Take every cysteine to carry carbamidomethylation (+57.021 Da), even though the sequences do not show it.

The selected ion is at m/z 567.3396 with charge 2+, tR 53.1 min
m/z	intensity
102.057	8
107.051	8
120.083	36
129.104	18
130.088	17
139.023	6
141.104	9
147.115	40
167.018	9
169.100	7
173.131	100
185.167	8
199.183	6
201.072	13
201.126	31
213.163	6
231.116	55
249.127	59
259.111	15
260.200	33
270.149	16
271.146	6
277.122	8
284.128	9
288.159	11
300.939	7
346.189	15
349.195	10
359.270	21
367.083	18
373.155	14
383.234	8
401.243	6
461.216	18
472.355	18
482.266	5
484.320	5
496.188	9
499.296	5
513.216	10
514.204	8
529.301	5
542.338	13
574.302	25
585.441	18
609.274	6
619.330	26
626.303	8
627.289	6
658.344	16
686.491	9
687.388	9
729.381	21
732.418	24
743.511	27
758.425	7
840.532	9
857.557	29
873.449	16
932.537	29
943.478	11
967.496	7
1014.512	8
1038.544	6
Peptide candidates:
#1 EFNGTLLVIK (0.99)
PTMs: none; Chemical formula: C53H88N12O15; Calculated mass: 1132.6492 Da; Mass error: +13.6 ppm; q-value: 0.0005; Measured neutral mass: 1132.665 Da; Order not fixed by the main ion series: E1-F2
Interpreted peaks:
* 249.127 = a_2
* 147.115 = y_1
* 120.083 = imm. F
* 260.200 = y_2
* 857.557 = y_8
* 743.511 = y_7
* 359.270 = y_3
* 472.355 = y_4
* 129.104 = y_1-H2O
* 585.441 = y_5
* 130.088 = y_1-NH3
* 259.111 = b_2-H2O
* 373.155 = b_3-H2O
* 686.491 = y_6
* 840.532 = y_8-NH3
* 102.057 = a_1
* 277.122 = b_2
Further peaks fit a co-eluting peptide: RMLQEAVDALIDNGR [z=3] - y_3 346.189, y_4 461.216, b_4 529.301, y_5 574.302, b_5 658.344, y_6 687.388, b_6 729.381, y_7 758.425, y_8 873.449, b_8 943.478, b_9 1014.512

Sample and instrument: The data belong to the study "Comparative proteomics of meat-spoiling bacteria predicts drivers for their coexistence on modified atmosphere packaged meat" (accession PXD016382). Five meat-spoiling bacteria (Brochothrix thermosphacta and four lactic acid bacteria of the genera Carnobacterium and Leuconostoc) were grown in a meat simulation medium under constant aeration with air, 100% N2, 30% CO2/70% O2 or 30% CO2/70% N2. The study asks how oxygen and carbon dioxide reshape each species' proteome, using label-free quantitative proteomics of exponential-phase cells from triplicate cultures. Recorded for this sample: material: bacterial cells; medium: meat simulation medium; time: exponential growth phase. The digestion used trypsin. Fragmentation: HCD; instrument: Q Exactive HF-X.